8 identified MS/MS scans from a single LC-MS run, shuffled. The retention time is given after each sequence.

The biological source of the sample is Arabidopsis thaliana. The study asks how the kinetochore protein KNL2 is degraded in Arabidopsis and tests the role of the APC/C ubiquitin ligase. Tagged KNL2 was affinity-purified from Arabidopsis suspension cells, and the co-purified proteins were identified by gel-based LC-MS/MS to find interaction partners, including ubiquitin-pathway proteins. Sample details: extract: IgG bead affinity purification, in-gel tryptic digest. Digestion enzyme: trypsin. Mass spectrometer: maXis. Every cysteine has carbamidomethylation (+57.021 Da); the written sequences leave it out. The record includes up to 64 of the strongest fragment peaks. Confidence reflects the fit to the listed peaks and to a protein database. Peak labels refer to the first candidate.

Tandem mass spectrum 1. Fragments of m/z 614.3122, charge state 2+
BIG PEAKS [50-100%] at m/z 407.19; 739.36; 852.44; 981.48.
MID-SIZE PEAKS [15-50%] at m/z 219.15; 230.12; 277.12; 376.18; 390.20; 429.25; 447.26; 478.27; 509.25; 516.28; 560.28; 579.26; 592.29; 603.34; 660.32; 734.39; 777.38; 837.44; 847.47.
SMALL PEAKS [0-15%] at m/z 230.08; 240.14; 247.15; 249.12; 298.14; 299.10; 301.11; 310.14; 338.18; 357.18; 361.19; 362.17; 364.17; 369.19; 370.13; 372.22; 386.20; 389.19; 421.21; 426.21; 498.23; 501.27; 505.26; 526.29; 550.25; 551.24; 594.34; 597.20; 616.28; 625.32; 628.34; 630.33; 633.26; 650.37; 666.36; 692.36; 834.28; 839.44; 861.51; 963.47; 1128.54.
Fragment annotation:
ion	m/z
y4	505.26
y5 +S	592.29
y6 +F	739.36
y7 +L	852.44
y8 +E	981.48
y9 +F	1128.54
b2 +VF	247.15
b3 +E	376.18
y8-H2O	963.47
a2	219.15
Candidate: VFELFSGLCR
P(correct): 99%
Eluted at 58.3 min

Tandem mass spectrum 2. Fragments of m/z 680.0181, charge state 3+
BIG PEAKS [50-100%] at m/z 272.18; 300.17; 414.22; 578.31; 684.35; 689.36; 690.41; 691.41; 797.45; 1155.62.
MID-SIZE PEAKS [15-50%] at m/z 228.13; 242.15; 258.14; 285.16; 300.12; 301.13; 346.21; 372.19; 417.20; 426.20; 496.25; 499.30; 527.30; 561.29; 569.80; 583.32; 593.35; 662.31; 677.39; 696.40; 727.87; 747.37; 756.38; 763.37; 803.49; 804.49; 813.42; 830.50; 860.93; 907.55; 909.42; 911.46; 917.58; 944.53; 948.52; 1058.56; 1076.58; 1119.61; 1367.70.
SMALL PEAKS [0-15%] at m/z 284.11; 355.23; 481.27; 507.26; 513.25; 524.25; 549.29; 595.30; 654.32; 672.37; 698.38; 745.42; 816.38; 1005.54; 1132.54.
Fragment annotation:
ion	m/z
y5	583.32
y6 +L	696.40
y7 +T	797.45
y8 +F	944.53
y9 +N	1058.56
y10 +P	1155.62
y10++	578.31
y12 +PD	1367.70
y12++	684.35
y13++ +S	727.87
y14++ +G	756.38
b2 +IW	300.17
b3 +N	414.22
b4 +L	527.30
y10-NH3++	569.80
y14-H2O++	747.37
y16-H2O++	860.93
b6-NH3	654.32
a2	272.18
a4	499.30
int. LGS	258.14
int. NLG	285.16
int. SPD	300.12
int. WN	301.13
int. NLGS	372.19
Candidate: IWNLGSPDPNFTLDAHLK
P(correct): 99%
Eluted at 55.8 min

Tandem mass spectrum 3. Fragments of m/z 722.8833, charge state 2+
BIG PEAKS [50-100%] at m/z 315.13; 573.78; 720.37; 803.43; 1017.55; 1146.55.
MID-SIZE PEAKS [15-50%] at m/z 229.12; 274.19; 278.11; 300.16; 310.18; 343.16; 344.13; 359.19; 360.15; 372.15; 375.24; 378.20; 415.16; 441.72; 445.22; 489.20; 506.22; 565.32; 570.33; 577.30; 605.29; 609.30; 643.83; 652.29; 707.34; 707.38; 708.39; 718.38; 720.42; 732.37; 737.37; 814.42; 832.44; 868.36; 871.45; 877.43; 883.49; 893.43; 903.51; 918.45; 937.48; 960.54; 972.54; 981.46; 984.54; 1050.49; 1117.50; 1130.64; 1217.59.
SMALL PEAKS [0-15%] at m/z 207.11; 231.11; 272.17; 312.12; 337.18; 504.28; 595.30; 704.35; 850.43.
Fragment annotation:
ion	m/z
y2 +YK	310.18
y4 +FL	570.33
y5 +H	707.38
y7 +PV	903.51
y8 +G	960.54
y9 +G	1017.55
y10 +L	1130.64
b3 +NAE	315.13
b8-H2O	720.37
Candidate: NAELGGPVHFLYK
P(correct): 99%
Further peaks fit a co-eluting peptide: VEAPMDPTTELSR, charge 2, m/z 723.35; its peaks: b2 229.12, b3 300.16, y4 504.28, y7 803.43, y10 1146.55, y11 1217.59
Eluted at 40.2 min

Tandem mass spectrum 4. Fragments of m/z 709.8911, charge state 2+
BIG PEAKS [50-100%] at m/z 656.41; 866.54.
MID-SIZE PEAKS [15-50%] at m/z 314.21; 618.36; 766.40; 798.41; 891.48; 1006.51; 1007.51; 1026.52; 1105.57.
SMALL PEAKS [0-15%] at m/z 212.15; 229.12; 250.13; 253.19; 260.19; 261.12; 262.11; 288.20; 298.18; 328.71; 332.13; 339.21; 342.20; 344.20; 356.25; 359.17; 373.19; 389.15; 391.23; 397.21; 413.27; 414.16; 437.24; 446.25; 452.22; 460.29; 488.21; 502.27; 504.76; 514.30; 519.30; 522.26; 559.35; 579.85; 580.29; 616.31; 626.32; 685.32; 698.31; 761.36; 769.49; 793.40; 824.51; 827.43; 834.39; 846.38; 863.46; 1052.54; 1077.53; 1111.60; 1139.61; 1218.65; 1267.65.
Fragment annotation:
ion	m/z
y2 +IK	260.19
y3 +M	391.23
y4 +Q	519.30
y5 +V	618.36
y7 +CI	891.48
y8 +D	1006.51
y9 +V	1105.57
y10 +I	1218.65
b3 +SLI	314.21
b4 +V	413.27
y4-NH3	502.27
int. VQM	359.17
int. CIV	373.19
int. DCI	389.15
int. IVDC	488.21
y8 isotope	1007.51
Candidate: SLIVDCIVQMIK
P(correct): 99%
Eluted at 69.1 min

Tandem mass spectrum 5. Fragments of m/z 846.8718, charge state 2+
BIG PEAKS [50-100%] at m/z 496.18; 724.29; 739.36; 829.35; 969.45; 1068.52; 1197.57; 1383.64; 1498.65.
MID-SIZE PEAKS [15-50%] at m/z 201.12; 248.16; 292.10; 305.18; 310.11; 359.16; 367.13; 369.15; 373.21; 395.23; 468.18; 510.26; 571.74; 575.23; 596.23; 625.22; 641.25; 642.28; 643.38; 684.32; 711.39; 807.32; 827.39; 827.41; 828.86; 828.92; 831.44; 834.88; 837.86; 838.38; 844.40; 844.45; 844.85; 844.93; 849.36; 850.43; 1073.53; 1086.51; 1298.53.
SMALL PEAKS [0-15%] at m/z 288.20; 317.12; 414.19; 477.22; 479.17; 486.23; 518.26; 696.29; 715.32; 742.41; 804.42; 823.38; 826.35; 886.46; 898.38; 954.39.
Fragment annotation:
ion	m/z
y2 +TK	248.16
y3 +F	395.23
y4 +D	510.26
y6 +TQ	739.36
y8 +TE	969.45
y9 +V	1068.52
y10 +E	1197.57
y12 +GE	1383.64
y13 +D	1498.65
b3 +GHD	310.11
b4 +G	367.13
b5 +E	496.18
b6 +E	625.22
b7 +V	724.29
b9 +TE	954.39
b12 +TQD	1298.53
b3-H2O	292.10
b8-H2O	807.32
b12-NH3++	641.25
p-H2O++	837.86
int. ETQ	359.16
Candidate: GHDGEEVTETQDFTK
P(correct): 99%
Eluted at 25.3 min

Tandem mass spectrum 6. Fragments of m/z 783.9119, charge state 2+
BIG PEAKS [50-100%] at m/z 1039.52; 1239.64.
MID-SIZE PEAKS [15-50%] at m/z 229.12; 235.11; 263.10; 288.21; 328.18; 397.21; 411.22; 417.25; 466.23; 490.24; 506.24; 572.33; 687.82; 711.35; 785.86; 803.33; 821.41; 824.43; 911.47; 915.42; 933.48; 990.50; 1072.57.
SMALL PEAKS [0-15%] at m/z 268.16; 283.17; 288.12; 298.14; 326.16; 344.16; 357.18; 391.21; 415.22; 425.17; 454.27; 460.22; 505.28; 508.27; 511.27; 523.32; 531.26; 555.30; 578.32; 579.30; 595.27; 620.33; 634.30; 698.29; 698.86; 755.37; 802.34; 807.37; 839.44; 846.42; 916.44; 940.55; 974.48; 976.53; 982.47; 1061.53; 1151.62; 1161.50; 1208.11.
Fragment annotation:
ion	m/z
y2 +IR	288.21
y3 +E	417.25
y5 +MY	711.35
y6 +I	824.43
y7 +S	911.47
y8 +Q	1039.52
y10 +SI	1239.64
y10++	620.33
b2 +DL	229.12
b3 +V	328.18
b4 +S	415.22
y8-H2O++	511.27
b4-H2O	397.21
b8-NH3	839.44
int. QSIM	460.22
Candidate: DLVSIQSIMYEIR
P(correct): 99%
Eluted at 71.6 min

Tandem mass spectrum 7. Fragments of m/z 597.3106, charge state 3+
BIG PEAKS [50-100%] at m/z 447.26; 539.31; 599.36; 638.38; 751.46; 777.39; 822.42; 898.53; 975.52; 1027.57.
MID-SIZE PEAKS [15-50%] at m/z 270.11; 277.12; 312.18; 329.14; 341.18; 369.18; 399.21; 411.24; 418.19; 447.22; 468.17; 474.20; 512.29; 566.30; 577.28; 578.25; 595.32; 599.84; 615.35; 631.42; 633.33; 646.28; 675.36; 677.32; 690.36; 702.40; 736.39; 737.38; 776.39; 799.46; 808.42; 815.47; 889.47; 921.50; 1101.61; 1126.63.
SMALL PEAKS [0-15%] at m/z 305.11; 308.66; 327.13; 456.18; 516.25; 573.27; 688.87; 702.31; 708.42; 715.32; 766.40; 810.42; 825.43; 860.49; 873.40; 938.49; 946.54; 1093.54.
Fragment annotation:
ion	m/z
y2 +HR	312.18
y3 +V	411.24
y4 +Q	539.31
y5 +V	638.38
y6 +L	751.46
y7 +F	898.53
y8 +E	1027.57
y9 +V	1126.63
y11++ +SY	688.87
b7-H2O	646.28
int. SGPS	329.14
int. PSYV	447.22
Candidate: TASGPSYVEFLVQVHR
P(correct): 99%
Eluted at 48.5 min

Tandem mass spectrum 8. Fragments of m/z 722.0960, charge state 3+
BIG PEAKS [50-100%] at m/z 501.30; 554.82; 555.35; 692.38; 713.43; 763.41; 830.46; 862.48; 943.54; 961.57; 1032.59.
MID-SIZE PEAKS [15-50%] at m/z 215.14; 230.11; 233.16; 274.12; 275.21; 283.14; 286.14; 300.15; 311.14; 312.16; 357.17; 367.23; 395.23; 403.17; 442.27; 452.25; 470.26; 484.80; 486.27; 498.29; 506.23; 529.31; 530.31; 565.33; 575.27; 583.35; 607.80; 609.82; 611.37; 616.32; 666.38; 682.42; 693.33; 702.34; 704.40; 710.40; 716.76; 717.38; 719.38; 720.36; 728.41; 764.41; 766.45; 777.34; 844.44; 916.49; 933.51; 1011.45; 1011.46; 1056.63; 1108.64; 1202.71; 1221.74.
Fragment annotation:
ion	m/z
y2 +KK	275.21
y4 +PE	501.30
y5 +D	616.32
y6 +T	717.38
y7 +I	830.46
y8 +L	943.54
y9 +L	1056.63
y17++	961.57
b6	728.41
b9++ +PLG	498.29
b10 +L	1108.64
b10++	554.82
b11 +L	1221.74
b11++	611.37
y5-NH3++	300.15
b6-H2O	710.40
int. PQLF	486.27
Candidate: KNPQLFPLGLLLITDPEKK
P(correct): 99%
Eluted at 59.7 min